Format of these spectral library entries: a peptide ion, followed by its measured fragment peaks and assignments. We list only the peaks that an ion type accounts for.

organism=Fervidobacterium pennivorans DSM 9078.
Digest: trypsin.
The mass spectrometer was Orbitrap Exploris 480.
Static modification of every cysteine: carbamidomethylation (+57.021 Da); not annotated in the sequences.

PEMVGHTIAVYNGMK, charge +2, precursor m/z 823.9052
129.102, int 25 (y1-H2O)
130.086, int 17 (y1-NH3)
136.075, int 23 (Y immonium)
147.113, int 33 (y1)
167.093, int 4 (int GH-CO)
172.071, int 5 (int NG)
195.087, int 8 (int GH)
199.107, int 27 (a2)
227.102, int 100 (b2)
239.114, int 3 (int HT)
261.090, int 5 (int EM)
278.153, int 11 (y2)
286.176, int 3 (int TIA)
294.154, int 3 (int VGH)
296.134, int 6 (int GHT)
335.132, int 7 (int YNG)
335.174, int 22 (y3)
358.143, int 70 (b3)
429.216, int 14 (a4)
432.190, int 7 (y4-NH3)
449.217, int 19 (y4)
457.211, int 11 (b4)
468.733, int 8 (b9++)
486.237, int 3 (a5)
514.233, int 5 (b5)
518.269, int 5 (b10++)
558.286, int 6 (y10-H2O++)
567.291, int 6 (y10++)
586.797, int 5 (y11-H2O++)
595.252, int 6 (y5-NH3)
595.801, int 5 (y11++)
612.280, int 35 (y5)
623.296, int 16 (a6)
636.333, int 4 (y12-H2O++)
645.336, int 4 (y12++)
651.291, int 20 (b6)
701.851, int 5 (y13-H2O++)
710.856, int 11 (y13++)
711.351, int 28 (y6)
734.326, int 13 (b7-H2O)
752.339, int 14 (b7)
765.362, int 4 (y7-NH3)
766.372, int 6 (y14-H2O++)
775.378, int 8 (y14++)
782.386, int 36 (y7)
814.898, int 15 (p-H2O++)
837.427, int 3 (a8)
847.414, int 9 (b8-H2O)
865.422, int 10 (b8)
878.439, int 3 (y8-NH3)
895.469, int 29 (y8)
918.449, int 6 (b9-H2O)
936.459, int 22 (b9)
978.505, int 4 (y9-H2O)
979.496, int 5 (y9-NH3)
996.516, int 47 (y9)
1007.526, int 3 (a10)
1017.518, int 6 (b10-H2O)
1035.527, int 23 (b10)
1115.565, int 5 (y10-H2O)
1116.558, int 6 (y10-NH3)
1133.575, int 26 (y10)
1172.590, int 8 (y11-H2O)
1173.577, int 10 (y11-NH3)
1190.597, int 59 (y11)
1198.589, int 9 (b11)
1272.632, int 4 (y12-NH3)
1289.664, int 18 (y12)
1312.633, int 4 (b12)
1369.657, int 9 (b13)
1420.708, int 9 (y13)
1500.695, int 3 (b14)
Confidence: firm

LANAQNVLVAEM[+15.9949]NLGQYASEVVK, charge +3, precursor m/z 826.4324
129.102, int 31 (y1-H2O)
136.075, int 100 (Y immonium)
147.113, int 16 (y1)
157.134, int 15 (a2)
173.129, int 15 (y3++)
185.128, int 19 (b2)
246.182, int 17 (y2)
299.172, int 22 (b3)
370.207, int 14 (b4)
498.273, int 11 (b5)
561.328, int 13 (y5)
632.359, int 20 (y6)
694.352, int 23 (b7-NH3)
711.375, int 26 (b7)
795.424, int 33 (y7)
807.433, int 14 (b8-NH3)
824.449, int 13 (b8)
923.496, int 17 (y8)
980.500, int 100 (y9)
1093.571, int 16 (y10)
1173.574, int 26 (y22-H2O++)
1207.628, int 15 (y11)
Confidence: firm

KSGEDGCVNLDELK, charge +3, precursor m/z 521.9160
129.102, int 68 (y1-H2O)
130.087, int 23 (y1-NH3)
133.043, int 47 (C(cam) immonium)
147.113, int 68 (y1)
186.124, int 7 (int VN-CO)
199.107, int 7 (b2-NH3)
200.139, int 19 (int NL-CO)
214.118, int 9 (int VN)
216.133, int 6 (b2)
228.134, int 14 (int NL)
229.117, int 9 (int LD)
242.186, int 6 (y2-H2O)
245.076, int 12 (int ED)
255.145, int 95 (b3-H2O)
260.196, int 34 (y2)
287.628, int 6 (b6++)
343.160, int 5 (int NLD)
371.229, int 18 (y3-H2O)
389.240, int 13 (y3)
402.197, int 12 (b4)
472.204, int 13 (int NLDE)
487.235, int 7 (y4-NH3)
499.221, int 6 (b5-H2O)
504.263, int 100 (y4)
517.222, int 18 (b5)
556.235, int 6 (b6-H2O)
573.266, int 12 (y10-NH3++)
574.246, int 30 (b6)
617.352, int 33 (y5)
714.371, int 23 (y6-NH3)
716.259, int 15 (b7-H2O)
731.393, int 66 (y6)
734.275, int 73 (b7)
813.436, int 12 (y7-NH3)
830.459, int 24 (y7)
833.343, int 11 (b8)
947.390, int 7 (b9)
Confidence: firm

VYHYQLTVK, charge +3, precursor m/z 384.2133
129.102, int 63 (y1-H2O)
130.086, int 32 (y1-NH3)
136.076, int 100 (Y immonium)
147.113, int 51 (y1)
228.170, int 5 (y2-H2O)
246.182, int 19 (y2)
347.230, int 15 (y3)
382.188, int 5 (b3-H2O)
400.198, int 8 (b3)
444.750, int 31 (y7++)
460.314, int 9 (y4)
526.284, int 12 (y8++)
571.346, int 4 (y5-NH3)
691.322, int 4 (b5)
734.415, int 4 (y6-NH3)
751.436, int 32 (y6)
Confidence: firm